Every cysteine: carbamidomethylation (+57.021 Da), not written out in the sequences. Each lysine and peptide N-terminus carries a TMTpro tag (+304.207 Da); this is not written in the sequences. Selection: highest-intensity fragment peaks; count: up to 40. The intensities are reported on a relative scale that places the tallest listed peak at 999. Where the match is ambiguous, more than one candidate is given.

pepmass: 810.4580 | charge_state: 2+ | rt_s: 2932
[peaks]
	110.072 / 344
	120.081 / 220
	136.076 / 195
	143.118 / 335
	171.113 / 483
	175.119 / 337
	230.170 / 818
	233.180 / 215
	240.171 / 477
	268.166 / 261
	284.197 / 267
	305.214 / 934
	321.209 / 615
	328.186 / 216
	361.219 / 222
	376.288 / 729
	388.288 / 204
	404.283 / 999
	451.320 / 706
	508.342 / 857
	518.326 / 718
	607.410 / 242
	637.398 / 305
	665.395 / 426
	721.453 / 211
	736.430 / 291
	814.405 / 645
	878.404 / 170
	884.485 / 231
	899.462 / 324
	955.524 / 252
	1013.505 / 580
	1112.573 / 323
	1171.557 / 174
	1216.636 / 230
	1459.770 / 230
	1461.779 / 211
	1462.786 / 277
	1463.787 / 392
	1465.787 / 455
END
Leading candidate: VNFAM(+31.99)NVGK (90%)
PTMs: dioxidation on M5 | Formula: C59[13C]14H120N14[15N]4O20S | Share of listed intensity explained: 53% | Cleavages seen: 8 of 8 | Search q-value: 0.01 | Source protein: Pyruvate kinase PKM (PKM, P14618) | Measured neutral mass: 1618.901 Da | Residues whose order the peaks leave open: none
Marked peaks: 451.320 y1; 508.342 y2; 607.410 y3; 721.453 y4; 884.485 y5; 955.524 y6; 1216.636 y8; 404.283 b1; 518.326 b2; 665.395 b3; 736.430 b4; 899.462 b5; 1013.505 b6; 1112.573 b7; 376.288 a1; 637.398 a3; 120.081 imm(F); 305.214 cleaved tag

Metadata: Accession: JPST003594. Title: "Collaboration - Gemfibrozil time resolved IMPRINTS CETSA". Species of origin: Homo sapiens. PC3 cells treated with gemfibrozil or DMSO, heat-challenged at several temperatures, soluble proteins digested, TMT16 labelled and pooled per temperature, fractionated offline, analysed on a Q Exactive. Experimental condition: strain: PC3; fraction: 18. Digestion of the proteins employed trypsin. Spectra were acquired by HCD fragmentation; the instrument was Q Exactive.